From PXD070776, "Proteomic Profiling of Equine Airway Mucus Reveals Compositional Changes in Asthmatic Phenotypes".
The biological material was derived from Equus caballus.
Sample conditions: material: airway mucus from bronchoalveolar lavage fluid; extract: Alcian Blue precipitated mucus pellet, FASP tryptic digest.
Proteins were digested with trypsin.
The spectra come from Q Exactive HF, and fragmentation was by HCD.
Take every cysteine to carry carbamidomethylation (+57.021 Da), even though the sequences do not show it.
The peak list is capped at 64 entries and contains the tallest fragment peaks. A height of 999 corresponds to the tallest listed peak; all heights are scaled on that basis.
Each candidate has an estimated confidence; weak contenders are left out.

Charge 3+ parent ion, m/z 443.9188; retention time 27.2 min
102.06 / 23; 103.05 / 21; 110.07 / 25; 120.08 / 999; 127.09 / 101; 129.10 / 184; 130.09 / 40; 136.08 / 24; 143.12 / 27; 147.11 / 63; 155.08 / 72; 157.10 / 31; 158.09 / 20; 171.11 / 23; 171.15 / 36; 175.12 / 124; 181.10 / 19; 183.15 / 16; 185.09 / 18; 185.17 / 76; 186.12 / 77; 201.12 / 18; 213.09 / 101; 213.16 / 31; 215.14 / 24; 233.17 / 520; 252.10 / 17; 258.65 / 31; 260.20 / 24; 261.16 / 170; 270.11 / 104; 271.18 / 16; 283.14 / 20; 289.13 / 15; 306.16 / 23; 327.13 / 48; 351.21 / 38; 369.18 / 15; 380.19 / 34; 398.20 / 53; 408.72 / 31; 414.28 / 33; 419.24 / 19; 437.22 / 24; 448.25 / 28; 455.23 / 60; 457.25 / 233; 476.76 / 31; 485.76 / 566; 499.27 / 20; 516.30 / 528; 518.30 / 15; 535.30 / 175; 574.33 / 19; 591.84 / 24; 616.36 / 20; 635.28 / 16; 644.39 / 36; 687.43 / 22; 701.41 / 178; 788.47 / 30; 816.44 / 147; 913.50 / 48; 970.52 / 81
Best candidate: FLVGPDGKPIMR (prob. 0.99)
Modified residues: none
Calculated monoisotopic mass: 1328.7275 Da
Mass error: +5.3 ppm
Intensity explained: 88%
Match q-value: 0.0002
Protein: Glutathione peroxidase (GPX3, A0A9L0SW24)
Residues: 193-204
Observed mass: 1328.735 Da
Matched peaks:
ion	m/z
y1	175.12
y2	306.16
y3	419.24
y4	516.30
y4(2+)	258.65
y5	644.39
y6	701.41
y6(2+)	351.21
y7	816.44
y7(2+)	408.72
y8	913.50
y8(2+)	457.25
y9	970.52
y9(2+)	485.76
y10(2+)	535.30
y11(2+)	591.84
b2	261.16
y1-17	158.09
y2-17	289.13
y4-17	499.27
y8-18(2+)	448.25
y9-18(2+)	476.76
a2	233.17
internal GP-28	127.09
internal VG-28	129.10
internal GP	155.08
internal VG	157.10
internal PD-28	185.09
internal LV-28	185.17
internal GK	186.12
internal PD	213.09
internal LV	213.16
internal GPD	270.11
internal GPDG	327.13
internal VGPD	369.18
internal PDGK	398.20
Imm-F	120.08